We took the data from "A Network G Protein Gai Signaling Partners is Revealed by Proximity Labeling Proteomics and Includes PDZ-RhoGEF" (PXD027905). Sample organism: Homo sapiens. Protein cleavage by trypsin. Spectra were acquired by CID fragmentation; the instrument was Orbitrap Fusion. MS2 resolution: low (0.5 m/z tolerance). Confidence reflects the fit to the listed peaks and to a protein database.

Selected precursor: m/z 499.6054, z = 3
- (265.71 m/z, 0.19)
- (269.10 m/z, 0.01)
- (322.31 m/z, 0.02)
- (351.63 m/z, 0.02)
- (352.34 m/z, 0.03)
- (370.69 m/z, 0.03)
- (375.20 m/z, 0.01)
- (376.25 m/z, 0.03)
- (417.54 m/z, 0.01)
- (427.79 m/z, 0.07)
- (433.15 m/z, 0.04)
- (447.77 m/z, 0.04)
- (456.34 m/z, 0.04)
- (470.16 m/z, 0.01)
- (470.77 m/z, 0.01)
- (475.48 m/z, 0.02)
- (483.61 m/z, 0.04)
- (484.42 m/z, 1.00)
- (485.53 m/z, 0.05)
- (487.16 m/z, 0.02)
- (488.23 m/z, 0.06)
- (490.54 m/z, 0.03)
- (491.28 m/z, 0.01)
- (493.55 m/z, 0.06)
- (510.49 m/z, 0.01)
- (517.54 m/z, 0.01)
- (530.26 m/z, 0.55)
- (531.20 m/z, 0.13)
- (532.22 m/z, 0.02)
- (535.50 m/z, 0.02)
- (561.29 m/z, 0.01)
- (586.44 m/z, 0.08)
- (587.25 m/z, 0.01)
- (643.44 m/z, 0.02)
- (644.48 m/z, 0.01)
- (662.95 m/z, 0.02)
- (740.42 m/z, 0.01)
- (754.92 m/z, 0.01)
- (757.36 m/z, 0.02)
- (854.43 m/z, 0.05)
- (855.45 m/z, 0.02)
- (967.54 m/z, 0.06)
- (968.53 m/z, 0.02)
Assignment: (tmt)-LDQPGNLPGSNR
How sure: 99%
Other candidates: none
Molecular formula: C60[13C]4H106N19[15N]O21; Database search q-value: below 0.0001; Organism: Homo sapiens; Neutral mass: 1495.794 Da; Order not shown by the fragments: L1-Q3, P4-G5, S10-R12
What each peak is: 376.25 [y3] | 433.15 [y4] | 530.26 [y5] | 265.71 [y5^2] | 643.44 [y6] | 322.31 [y6^2] | 757.36 [y7] | 456.34 [y9^2] | 586.44 [b3] | 854.43 [b6] | 427.79 [b6^2] | 967.54 [b7] | 484.42 [b7^2] | 531.20 [y5 M+1] | 587.25 [b3 M+1] | 644.48 [y6 M+1] | 855.45 [b6 M+1] | 968.53 [b7 M+1]